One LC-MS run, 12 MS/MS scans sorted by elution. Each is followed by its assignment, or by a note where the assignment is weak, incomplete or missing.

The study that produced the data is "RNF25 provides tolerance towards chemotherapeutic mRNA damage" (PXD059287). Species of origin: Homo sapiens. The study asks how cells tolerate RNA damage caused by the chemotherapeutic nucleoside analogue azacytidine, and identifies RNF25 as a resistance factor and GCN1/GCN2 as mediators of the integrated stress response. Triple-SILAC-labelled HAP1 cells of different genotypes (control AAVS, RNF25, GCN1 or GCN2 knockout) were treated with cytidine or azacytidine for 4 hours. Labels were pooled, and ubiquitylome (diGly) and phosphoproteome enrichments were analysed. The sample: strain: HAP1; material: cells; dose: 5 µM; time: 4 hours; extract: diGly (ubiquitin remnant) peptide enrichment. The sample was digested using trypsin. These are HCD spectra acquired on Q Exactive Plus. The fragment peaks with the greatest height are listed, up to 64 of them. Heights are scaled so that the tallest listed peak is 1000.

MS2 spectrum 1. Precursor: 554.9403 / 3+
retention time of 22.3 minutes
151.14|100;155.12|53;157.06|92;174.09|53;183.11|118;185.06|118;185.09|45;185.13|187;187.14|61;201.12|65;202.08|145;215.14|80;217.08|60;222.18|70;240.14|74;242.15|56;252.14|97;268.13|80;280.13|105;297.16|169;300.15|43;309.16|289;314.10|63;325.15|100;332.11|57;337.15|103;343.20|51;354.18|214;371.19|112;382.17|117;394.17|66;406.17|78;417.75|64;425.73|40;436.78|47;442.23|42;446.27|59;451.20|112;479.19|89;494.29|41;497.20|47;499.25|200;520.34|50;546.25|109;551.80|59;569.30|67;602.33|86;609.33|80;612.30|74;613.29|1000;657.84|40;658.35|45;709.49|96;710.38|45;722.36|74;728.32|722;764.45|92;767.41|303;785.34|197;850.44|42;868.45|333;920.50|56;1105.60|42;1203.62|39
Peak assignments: 151.14 is y1 +K[Label:2H(4)]; 222.18 is y2 +A; 520.34 is y5 +AQV; 709.49 is y7 +GK[Label:2H(4)]; 436.78 is y8^2 +Y; 494.29 is y9^2 +D; 551.80 is y10^2 +D; 602.33 is y11^2 +T; 202.08 is b2 +SN; 657.84 is y12-H2O^2; 658.35 is y12-NH3^2; 722.36 is y13-H2O^2; 185.06 is b2-NH3; 314.10 is b3-NH3; 174.09 is a2
Best candidate: SNEETDDYGK[Label:2H(4)]AQVAK[Label:2H(4)]
Assignment confidence: 0.90
Could also be: none
Chemical formula: C68H99[2H]8N19O29
Theoretical neutral mass: 1661.7984 Da
Mass error: +0.4 ppm
Explained intensity: 14%
Protein's organism: Homo sapiens
Order not fixed by the main ion series: S1-N2, G9-K10, A11-V13

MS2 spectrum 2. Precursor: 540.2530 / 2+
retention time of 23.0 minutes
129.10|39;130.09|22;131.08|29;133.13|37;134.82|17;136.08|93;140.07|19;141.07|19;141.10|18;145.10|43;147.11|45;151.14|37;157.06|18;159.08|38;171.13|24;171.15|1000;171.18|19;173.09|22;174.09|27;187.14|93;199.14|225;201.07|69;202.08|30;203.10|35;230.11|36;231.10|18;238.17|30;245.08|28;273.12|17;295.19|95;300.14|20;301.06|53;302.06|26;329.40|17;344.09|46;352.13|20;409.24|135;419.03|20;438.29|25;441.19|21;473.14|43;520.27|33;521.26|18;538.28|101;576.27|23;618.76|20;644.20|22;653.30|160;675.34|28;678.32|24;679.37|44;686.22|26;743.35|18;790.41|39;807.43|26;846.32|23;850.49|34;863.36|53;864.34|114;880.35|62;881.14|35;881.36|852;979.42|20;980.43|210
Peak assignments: 151.14 is y1 +K[+4.0251]; 238.17 is y2 +S; 295.19 is y3 +G; 409.24 is y4 +N; 538.28 is y5 +E; 653.30 is y6 +D; 881.36 is y7 +C[+125.0477]; 441.19 is y7^2; 980.43 is y8 +V; 199.14 is b2 +VV; 133.13 is y1-H2O; 520.27 is y5-H2O; 864.34 is y7-NH3; 171.15 is a2; 245.08 is internal DE; 344.09 is internal C[+125.0477]D; 473.14 is internal C[+125.0477]DE
Best candidate: VVC[+125.0477]DENGSK[+4.0251]
Assignment confidence: 0.90
Could also be: none

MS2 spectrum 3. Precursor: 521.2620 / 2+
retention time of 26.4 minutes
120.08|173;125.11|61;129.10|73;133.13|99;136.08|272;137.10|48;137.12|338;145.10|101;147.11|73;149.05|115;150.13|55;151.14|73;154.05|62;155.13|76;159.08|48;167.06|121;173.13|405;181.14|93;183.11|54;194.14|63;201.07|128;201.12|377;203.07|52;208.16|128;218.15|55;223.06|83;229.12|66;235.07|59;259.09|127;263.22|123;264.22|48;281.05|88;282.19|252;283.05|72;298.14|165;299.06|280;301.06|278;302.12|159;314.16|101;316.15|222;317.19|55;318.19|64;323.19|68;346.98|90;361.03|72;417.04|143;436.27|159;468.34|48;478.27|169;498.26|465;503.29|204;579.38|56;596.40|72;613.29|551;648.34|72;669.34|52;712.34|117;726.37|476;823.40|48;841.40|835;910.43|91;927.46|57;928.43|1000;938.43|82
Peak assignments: 181.14 is y1 +R[Label:13C(6)]; 282.19 is y2 +T; 498.26 is y4 +SE; 613.29 is y5 +D; 726.37 is y6 +L; 841.40 is y7 +D; 928.43 is y8 +S; 201.12 is b2 +LS; 316.15 is b3 +D; 910.43 is y8-H2O; 183.11 is b2-H2O; 298.14 is b3-H2O; 173.13 is a2; 203.07 is internal SD; 229.12 is internal DL
Best candidate: LSDLDSETR[Label:13C(6)]
Assignment confidence: 0.99
Could also be: none
Chemical formula: C35[13C]6H70N12O19
Theoretical neutral mass: 1040.5081 Da
Mass error: +1.2 ppm
Explained intensity: 49%
Protein's organism: Homo sapiens
Order not fixed by the main ion series: S6-E7

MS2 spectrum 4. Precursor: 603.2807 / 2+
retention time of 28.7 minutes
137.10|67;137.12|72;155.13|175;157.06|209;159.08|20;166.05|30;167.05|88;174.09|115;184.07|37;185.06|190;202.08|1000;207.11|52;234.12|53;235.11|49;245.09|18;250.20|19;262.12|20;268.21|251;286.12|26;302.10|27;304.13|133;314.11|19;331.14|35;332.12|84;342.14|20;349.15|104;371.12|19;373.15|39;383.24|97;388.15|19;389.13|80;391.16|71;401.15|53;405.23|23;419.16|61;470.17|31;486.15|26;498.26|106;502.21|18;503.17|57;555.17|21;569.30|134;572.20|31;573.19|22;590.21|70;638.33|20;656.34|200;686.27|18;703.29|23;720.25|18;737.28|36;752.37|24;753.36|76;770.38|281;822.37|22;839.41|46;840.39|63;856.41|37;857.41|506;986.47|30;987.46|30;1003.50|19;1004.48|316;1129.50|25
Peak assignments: 155.13 is y1 +K[Label:13C(6)15N(2)]; 268.21 is y2 +I; 383.24 is y3 +D; 498.26 is y4 +D; 569.30 is y5 +A; 656.34 is y6 +S; 770.38 is y7 +N; 857.41 is y8 +S; 1004.48 is y9 +F; 202.08 is b2 +SN; 349.15 is b3 +F; 137.12 is y1-H2O; 250.20 is y2-H2O; 638.33 is y6-H2O; 752.37 is y7-H2O; 753.36 is y7-NH3; 840.39 is y8-NH3; 986.47 is y9-H2O; 987.46 is y9-NH3; 184.07 is b2-H2O; 185.06 is b2-NH3; 331.14 is b3-H2O; 332.12 is b3-NH3; 419.16 is b4-NH3; 174.09 is a2; 159.08 is internal SA; 207.11 is internal FS-CO; 234.12 is internal NF-CO; 235.11 is internal FS; 262.12 is internal NF; 302.10 is internal ADD; 388.15 is internal NSAD; 389.13 is internal SADD
Best candidate: SNFSNSADDIK[Label:13C(6)15N(2)]
Assignment confidence: 0.99
Could also be: none
Chemical formula: C43[13C]6H76N12[15N]2O21
Theoretical neutral mass: 1204.5451 Da
Mass error: +1.4 ppm
Explained intensity: 77%
Protein's organism: Homo sapiens
Order not fixed by the main ion series: S1-N2

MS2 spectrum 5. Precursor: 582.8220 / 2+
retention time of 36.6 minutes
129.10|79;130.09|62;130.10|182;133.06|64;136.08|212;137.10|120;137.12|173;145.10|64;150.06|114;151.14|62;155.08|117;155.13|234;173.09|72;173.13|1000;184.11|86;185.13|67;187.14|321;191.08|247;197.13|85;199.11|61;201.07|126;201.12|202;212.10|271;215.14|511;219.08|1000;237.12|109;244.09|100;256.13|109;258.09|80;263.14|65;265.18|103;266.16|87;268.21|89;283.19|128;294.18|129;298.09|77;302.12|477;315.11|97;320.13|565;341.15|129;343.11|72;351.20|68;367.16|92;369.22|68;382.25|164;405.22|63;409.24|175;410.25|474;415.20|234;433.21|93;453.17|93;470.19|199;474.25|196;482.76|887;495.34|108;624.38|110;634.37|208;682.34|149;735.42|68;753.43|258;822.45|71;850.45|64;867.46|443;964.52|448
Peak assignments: 155.13 is y1 +K[Label:13C(6)15N(2)]; 283.19 is y2 +Q; 382.25 is y3 +V; 495.34 is y4 +I; 624.38 is y5 +E; 753.43 is y6 +E; 867.46 is y7 +N; 964.52 is y8 +P; 482.76 is y8^2; 201.12 is b2 +SL; 137.12 is y1-H2O; 265.18 is y2-H2O; 266.16 is y2-NH3; 735.42 is y6-H2O; 850.45 is y7-NH3; 474.25 is y8-NH3^2; 173.13 is a2; 341.15 is internal PNE; 470.19 is internal PNEE; 682.34 is internal PNEEIV
Best candidate: SLPNEEIVQK[Label:13C(6)15N(2)]
Assignment confidence: 0.99
Could also be: none
Chemical formula: C44[13C]6H85N11[15N]2O18
Theoretical neutral mass: 1163.6278 Da
Mass error: +1.5 ppm
Explained intensity: 41%
Protein's organism: Homo sapiens
Order not fixed by the main ion series: S1-L2

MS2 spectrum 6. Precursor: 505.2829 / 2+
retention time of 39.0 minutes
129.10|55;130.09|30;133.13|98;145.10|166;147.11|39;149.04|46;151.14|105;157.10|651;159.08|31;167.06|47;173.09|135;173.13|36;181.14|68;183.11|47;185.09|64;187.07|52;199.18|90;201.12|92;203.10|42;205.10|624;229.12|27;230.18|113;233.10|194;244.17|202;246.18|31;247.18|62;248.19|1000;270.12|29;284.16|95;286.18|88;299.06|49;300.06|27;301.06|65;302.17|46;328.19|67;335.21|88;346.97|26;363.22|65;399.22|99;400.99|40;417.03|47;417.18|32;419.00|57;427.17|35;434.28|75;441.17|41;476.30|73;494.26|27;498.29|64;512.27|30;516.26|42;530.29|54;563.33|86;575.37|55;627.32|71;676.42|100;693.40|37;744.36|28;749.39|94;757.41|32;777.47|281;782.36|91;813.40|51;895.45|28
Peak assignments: 151.14 is y1 +K[Label:2H(4)]; 248.19 is y2 +P; 363.22 is y3 +D; 476.30 is y4 +L; 575.37 is y5 +V; 676.42 is y6 +T; 777.47 is y7 +T; 233.10 is b2 +TM; 133.13 is y1-H2O; 230.18 is y2-H2O; 417.18 is b4-H2O; 516.26 is b5-H2O; 744.36 is b7-H2O; 205.10 is a2; 173.13 is internal TV-CO; 183.11 is internal TV-H2O; 185.09 is internal TT-H2O; 201.12 is internal TV; 203.10 is internal TT; 229.12 is internal LD; 284.16 is internal TTV-H2O; 302.17 is internal TTV; 328.19 is internal VLD
Best candidate: TMTTVLDPK[Label:2H(4)]
Assignment confidence: 0.99
Could also be: none
Chemical formula: C43H72[2H]4N10O15S
Theoretical neutral mass: 1008.5463 Da
Mass error: +4.9 ppm
Explained intensity: 51%
Protein's organism: Homo sapiens
Order not fixed by the main ion series: T1-M2

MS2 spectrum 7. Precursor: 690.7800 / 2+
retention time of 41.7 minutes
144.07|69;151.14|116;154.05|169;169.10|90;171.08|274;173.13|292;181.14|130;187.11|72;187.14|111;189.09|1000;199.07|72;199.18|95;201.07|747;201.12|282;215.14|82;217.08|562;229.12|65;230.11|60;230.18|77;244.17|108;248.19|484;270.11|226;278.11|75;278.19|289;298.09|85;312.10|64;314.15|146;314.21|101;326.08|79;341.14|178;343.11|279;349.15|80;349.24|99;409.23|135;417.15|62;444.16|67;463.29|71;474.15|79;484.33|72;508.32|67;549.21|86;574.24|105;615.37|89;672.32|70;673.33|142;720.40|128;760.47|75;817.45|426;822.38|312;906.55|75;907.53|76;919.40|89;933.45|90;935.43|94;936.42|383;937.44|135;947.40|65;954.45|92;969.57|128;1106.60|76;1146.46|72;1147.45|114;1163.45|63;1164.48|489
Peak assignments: 151.14 is y1 +K[+4.0251]; 248.19 is y2 +P; 349.24 is y3 +T; 463.29 is y4 +N; 822.38 is y6 +MC[+125.0477]; 936.42 is y7 +N; 1164.48 is y8 +C[+125.0477]; 217.08 is b2 +SE; 230.18 is y2-H2O; 673.33 is y5-H2O; 919.40 is y7-NH3; 1146.46 is y8-H2O; 1147.45 is y8-NH3; 574.24 is y8-NH3^2; 199.07 is b2-H2O; 189.09 is a2; 417.15 is a3; 444.16 is internal C[+125.0477]NT; 474.15 is internal C[+125.0477]NM
Best candidate: SEC[+125.0477]NMC[+125.0477]NTPK[+4.0251]
Assignment confidence: 0.90
Could also be: none
Protein's organism: Homo sapiens

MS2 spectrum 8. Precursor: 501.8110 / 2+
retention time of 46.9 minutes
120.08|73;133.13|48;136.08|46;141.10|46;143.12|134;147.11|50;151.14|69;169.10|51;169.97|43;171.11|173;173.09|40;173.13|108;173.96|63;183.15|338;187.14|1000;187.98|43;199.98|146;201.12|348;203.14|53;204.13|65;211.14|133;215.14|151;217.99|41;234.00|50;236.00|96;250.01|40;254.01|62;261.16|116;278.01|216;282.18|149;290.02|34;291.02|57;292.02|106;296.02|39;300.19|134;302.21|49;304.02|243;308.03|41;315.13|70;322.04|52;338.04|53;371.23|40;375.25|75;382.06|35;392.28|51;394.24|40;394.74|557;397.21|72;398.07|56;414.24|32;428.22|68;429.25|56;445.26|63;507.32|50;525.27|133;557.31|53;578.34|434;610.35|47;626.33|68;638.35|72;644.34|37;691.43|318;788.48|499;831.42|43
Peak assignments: 151.14 is y1 +K[Label:2H(4)]; 392.28 is y3 +QI; 578.34 is y5 +AD; 691.43 is y6 +L; 788.48 is y7 +P; 394.74 is y7^2; 215.14 is b2 +TL; 133.13 is y1-H2O; 187.14 is a2; 183.15 is internal LP-CO; 211.14 is internal LP; 282.18 is internal PLA; 315.13 is internal ADQ; 397.21 is internal PLAD; 428.22 is internal LADQ; 525.27 is internal PLADQ; 638.35 is internal PLADQI
Best candidate: TLPLADQIK[Label:2H(4)]
Assignment confidence: 0.99
Could also be: none
Chemical formula: C45H75[2H]4N11O14
Theoretical neutral mass: 1001.6059 Da
Mass error: +1.5 ppm
Explained intensity: 54%
Protein's organism: Homo sapiens
Order not fixed by the main ion series: T1-L2, A5-D6, Q7-I8

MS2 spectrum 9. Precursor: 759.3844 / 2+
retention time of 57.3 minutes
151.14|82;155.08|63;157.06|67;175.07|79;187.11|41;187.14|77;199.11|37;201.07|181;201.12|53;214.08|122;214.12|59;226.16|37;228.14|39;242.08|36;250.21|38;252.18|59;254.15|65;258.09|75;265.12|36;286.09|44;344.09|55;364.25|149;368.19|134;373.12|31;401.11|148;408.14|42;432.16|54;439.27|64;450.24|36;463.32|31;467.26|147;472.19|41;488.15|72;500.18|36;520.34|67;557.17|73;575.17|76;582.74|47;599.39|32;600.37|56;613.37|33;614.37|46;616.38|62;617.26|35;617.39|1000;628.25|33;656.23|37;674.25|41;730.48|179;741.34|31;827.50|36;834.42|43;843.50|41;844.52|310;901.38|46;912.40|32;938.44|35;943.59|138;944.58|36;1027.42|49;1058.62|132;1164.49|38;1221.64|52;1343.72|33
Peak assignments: 151.14 is y1 +K[+4.0251]; 250.21 is y2 +V; 364.25 is y3 +N; 463.32 is y4 +V; 520.34 is y5 +G; 617.39 is y6 +P; 730.48 is y7 +L; 844.52 is y8 +N; 943.59 is y9 +V; 1058.62 is y10 +D; 175.07 is b2 +SS; 575.17 is b5 +GC[+125.0477]D; 674.25 is b6 +V; 901.38 is b8 +NL; 600.37 is y6-NH3; 827.50 is y8-NH3; 157.06 is b2-H2O; 214.08 is b3-H2O; 557.17 is b5-H2O; 656.23 is b6-H2O; 155.08 is internal PG; 214.12 is internal VN; 228.14 is internal NL; 254.15 is internal PGV; 286.09 is internal GC[+125.0477]; 344.09 is internal C[+125.0477]D; 368.19 is internal PGVN; 373.12 is internal SGC[+125.0477]; 401.11 is internal GC[+125.0477]D; 467.26 is internal PGVNV
Best candidate: SSGC[+125.0477]DVNLPGVNVK[+4.0251]
Assignment confidence: 0.90
Could also be: none
Protein's organism: Homo sapiens

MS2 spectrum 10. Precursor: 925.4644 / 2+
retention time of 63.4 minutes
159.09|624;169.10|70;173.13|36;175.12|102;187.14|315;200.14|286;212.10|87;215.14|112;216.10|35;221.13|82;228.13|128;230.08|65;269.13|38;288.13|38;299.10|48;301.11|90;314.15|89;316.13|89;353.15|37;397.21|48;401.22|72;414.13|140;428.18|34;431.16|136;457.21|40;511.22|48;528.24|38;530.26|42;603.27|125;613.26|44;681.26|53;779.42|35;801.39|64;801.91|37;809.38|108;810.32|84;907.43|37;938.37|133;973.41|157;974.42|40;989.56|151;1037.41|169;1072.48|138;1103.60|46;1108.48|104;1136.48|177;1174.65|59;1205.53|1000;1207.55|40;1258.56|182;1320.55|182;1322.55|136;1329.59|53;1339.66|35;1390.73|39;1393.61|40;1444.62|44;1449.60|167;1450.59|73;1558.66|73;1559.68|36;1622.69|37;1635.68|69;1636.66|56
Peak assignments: 779.42 is y6; 989.56 is y8 +PL; 1103.60 is y9 +N; 1174.65 is y10 +A; 1390.73 is y12 +SE; 801.39 is y14^2 +PN; 221.13 is a2
Best candidate: TFPNSEANPLNAYYLK[Label:13C(6)15N(2)]
Assignment confidence: 0.70
Could also be: none of these [0.30]

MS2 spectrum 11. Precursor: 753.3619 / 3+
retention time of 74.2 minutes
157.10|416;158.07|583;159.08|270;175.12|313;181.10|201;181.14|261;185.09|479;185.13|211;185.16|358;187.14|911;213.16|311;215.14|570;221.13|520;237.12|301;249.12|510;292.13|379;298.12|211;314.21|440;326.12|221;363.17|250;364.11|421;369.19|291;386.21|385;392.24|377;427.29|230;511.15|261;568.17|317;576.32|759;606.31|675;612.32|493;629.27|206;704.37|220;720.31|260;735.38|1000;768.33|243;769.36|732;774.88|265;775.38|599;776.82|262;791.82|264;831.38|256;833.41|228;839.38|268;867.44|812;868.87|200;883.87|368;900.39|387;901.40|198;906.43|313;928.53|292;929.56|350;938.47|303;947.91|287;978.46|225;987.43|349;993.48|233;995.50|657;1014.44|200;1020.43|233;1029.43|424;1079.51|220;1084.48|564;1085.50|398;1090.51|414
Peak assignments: 831.38 is y6; 978.46 is y7 +F; 1079.51 is y8 +T; 159.08 is a2
Best candidate: DAYGK[+114.0429]SLSELTFDEIVC[+125.0477]K isolated at M+1
Assignment confidence: 0.55
Could also be: none of these [0.45]

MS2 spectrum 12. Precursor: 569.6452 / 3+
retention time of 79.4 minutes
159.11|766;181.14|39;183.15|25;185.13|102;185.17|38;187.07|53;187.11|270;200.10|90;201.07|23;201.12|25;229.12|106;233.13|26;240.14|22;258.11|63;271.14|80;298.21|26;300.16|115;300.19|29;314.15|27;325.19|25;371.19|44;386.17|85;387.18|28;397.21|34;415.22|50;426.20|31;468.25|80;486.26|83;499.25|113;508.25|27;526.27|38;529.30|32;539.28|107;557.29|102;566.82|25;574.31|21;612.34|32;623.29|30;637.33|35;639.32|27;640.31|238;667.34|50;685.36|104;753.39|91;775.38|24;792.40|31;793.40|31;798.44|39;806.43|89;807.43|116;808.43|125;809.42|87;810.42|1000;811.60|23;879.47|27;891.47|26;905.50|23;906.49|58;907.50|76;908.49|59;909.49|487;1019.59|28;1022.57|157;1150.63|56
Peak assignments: 185.13 is y1 +R[+10.0083]; 298.21 is y2 +L; 526.27 is y3 +C[+125.0477]; 640.31 is y4 +N; 753.39 is y5 +L; 810.42 is y6 +G; 909.49 is y7 +V; 1022.57 is y8 +I; 1150.63 is y9 +Q; 187.11 is b2 +SV; 300.19 is b3 +L; 415.22 is b4 +D; 486.26 is b5 +A; 557.29 is b6 +A; 685.36 is b7 +Q; 798.44 is b8 +I; 623.29 is y4-NH3; 793.40 is y6-NH3; 397.21 is b4-H2O; 468.25 is b5-H2O; 539.28 is b6-H2O; 667.34 is b7-H2O; 159.11 is a2; 529.30 is a6; 187.07 is internal DA; 200.10 is internal AQ; 201.12 is internal LD-CO; 229.12 is internal LD; 258.11 is internal DAA; 271.14 is internal AAQ; 300.16 is internal LDA; 371.19 is internal LDAA; 386.17 is internal DAAQ
Best candidate: SVLDAAQIVGLNC[+125.0477]LR[+10.0083]
Assignment confidence: 0.90
Could also be: none
Protein's organism: Homo sapiens